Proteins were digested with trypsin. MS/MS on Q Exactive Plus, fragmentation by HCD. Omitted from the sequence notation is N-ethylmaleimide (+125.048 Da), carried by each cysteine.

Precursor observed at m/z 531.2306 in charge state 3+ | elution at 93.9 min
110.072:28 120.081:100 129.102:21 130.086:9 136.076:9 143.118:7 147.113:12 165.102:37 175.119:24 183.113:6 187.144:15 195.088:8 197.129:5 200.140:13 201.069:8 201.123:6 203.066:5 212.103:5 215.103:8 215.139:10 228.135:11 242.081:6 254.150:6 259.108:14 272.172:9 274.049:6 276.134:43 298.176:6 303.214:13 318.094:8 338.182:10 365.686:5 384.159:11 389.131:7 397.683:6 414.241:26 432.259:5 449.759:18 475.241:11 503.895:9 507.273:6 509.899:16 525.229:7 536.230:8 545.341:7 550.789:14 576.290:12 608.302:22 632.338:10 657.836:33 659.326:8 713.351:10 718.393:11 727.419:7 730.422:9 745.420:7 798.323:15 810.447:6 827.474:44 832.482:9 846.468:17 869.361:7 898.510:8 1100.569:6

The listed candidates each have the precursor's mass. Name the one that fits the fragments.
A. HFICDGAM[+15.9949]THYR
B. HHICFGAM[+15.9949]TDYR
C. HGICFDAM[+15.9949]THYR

Candidate C. Totals of matched b and y ions: 7 for A, 2 for B and 9 for C.

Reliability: confident, 99%
Identified fragments: y1 (175.119) | y2 (338.182) | y3 (475.241) | y4 (576.290) | y6++ (397.683) | b2 (195.088) | b4 (536.230) | b6 (798.323) | b7 (869.361) | y5-CH4SO (659.326) | y6-CH4SO++ (365.686) | p-CH4SO+++ (509.899) | p-H2O+++ (525.229) | immonium H (110.072) | immonium F (120.081) | immonium Y (136.076)
Probable second peptide in the scan: FQVDSDAPNALEKR, charge 3, m/z 530.60; its peaks: b2 (276.134) | y2 (303.214) | y3 (432.259) | y4 (545.341) | y6 (730.422) | y7 (827.474) | y8 (898.510) | y10 (1100.569)